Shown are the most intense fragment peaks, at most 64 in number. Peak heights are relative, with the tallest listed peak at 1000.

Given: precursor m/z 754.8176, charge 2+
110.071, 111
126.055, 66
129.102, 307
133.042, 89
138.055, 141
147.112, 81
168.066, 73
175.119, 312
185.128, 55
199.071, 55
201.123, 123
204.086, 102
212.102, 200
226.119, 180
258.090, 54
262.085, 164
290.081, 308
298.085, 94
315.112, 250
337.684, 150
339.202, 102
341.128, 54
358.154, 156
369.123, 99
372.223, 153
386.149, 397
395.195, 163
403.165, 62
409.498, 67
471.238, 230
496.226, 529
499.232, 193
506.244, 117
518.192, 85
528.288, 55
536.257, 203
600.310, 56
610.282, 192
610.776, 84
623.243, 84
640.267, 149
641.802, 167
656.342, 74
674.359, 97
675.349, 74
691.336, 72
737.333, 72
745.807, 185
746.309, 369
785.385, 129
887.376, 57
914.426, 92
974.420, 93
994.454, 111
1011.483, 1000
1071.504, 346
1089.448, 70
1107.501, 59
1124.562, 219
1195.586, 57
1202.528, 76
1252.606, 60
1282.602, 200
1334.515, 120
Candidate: C(+57.02)ELDSDDEVRDR (99%)
Modifications: carbamidomethylation on C1 | Theoretical neutral mass: 1507.6209 Da | Mass error: -0.2 ppm | Bonds covered: 6 of 11 | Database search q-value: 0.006 | Protein match: Coatomer subunit gamma (DPMN_129937, A0A9D4JYQ5)
Identified fragments:
175.119: y1
674.359: y5
395.195: y6(2+)
496.226: y8(2+)
610.282: y10(2+)
290.081: b2
403.165: b3
518.192: b4
1334.515: b11
528.288: y4-17
656.342: y5-18
974.420: y8-17
1089.448: y9-17
1202.528: y10-17
133.042: a1
262.085: a2
745.807: p-18(2+)
746.309: p-17(2+)

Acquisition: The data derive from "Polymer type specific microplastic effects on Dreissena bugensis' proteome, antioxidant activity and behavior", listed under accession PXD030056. Sample from Dreissena rostriformis bugensis. Sample details: material: digestive gland. Proteins were subjected to digestion with trypsin. Measured on Q Exactive HF-X.